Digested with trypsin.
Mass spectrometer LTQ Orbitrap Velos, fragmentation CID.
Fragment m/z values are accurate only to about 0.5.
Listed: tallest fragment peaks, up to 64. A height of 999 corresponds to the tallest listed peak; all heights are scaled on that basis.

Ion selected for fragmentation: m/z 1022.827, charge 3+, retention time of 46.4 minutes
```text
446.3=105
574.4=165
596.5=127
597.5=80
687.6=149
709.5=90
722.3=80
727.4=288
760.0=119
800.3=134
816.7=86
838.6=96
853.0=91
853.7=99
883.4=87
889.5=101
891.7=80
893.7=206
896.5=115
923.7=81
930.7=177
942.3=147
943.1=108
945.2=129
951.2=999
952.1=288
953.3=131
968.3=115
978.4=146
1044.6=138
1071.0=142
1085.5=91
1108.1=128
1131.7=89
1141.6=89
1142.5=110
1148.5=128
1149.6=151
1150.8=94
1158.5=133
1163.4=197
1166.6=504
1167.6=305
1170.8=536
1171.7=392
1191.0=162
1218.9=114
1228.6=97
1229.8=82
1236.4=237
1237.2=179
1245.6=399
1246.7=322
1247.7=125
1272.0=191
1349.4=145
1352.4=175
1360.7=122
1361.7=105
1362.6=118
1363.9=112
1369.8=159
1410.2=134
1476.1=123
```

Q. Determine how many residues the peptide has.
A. 29 residues.

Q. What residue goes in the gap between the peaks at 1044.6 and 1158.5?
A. The observed gap, 113.9, agrees with the residue mass of asparagine (N), 114.0.

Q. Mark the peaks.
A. y4+ (446.3) | y5+ (574.4) | b6+ (596.5) | y6+ (687.6) | b7-H2O+ (709.5) | b7+ (727.4) | y13++ (760.0) | y15++ or b18-H2O++ (853.0) | y17++ (951.2) | y8+ (1044.6) | y9-NH3+ (1141.6) | y9+ (1158.5) | b12+ (1166.6) | b12+ iso1 (1167.6) | y22++ (1170.8) | y10-NH3+ (1228.6) | y10-NH3+ iso1 (1229.8) | y23++ (1236.4) | y10+ (1245.6) | y10+ iso1 (1246.7) | y24++ (1272.0) | y26++ (1369.8)

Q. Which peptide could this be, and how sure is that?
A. TVQPVAMGPDGLPVDASSVSNNY(ph)IQTLGR
Match probability: 0.99

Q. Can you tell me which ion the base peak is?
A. m/z 951.2 corresponds to y17++, i.e. the last 17 residues (PVDASSVSNNYIQTLGR), charge 2+.